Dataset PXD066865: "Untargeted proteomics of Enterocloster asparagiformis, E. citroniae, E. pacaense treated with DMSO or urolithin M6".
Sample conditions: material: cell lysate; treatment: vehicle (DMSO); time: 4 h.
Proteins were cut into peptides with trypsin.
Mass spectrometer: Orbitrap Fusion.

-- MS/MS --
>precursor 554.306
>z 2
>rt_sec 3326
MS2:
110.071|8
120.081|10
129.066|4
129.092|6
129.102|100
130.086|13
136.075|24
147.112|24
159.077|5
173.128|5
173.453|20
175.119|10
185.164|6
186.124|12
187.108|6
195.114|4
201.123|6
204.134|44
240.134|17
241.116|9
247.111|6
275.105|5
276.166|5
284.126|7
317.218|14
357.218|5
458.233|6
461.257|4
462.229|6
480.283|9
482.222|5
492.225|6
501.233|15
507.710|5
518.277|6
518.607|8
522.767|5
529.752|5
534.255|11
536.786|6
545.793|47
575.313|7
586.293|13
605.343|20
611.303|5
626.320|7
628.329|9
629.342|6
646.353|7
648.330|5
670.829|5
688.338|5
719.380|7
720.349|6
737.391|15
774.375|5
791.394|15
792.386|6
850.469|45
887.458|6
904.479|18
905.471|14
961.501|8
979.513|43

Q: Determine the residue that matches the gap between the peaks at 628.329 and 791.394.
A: That is a gap of 163.065, so it matches tyrosine (Y) (residue mass 163.063).

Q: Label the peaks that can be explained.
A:
147.112  y1 +K
204.134  y2 +G
317.218  y3 +I
480.283  y4 +Y
737.391  y6 +EQ
850.469  y7 +L
979.513  y8 +E
628.329  b5
791.394  b6 +Y
904.479  b7 +I
961.501  b8 +G
129.102  y1-H2O
130.086  y1-NH3
186.124  y2-H2O
187.108  y2-NH3
719.380  y6-H2O
240.134  b2-H2O
241.116  b2-NH3
611.303  b5-NH3
774.375  b6-NH3
887.458  b7-NH3
545.793  prec-NH3^2+
534.255  internal-LEQY
136.075  Y immonium

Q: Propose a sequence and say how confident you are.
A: KELEQYIGK
Posterior probability: 99%

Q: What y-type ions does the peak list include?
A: y1, y2, y3, y4, y6, y7 and y8.

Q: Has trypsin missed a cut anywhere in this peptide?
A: It contains 1, located after K1.

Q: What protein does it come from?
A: Phosphoenolpyruvate-protein phosphotransferase (ptsP, A0AA41FHT9, Enterocloster citroniae), residues 249 to 257 (not unique: other genes encoding it, 2).

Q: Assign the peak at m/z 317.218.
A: That's y3 at m/z 317.218, in other words the last 3 residues (IGK), charge 1+.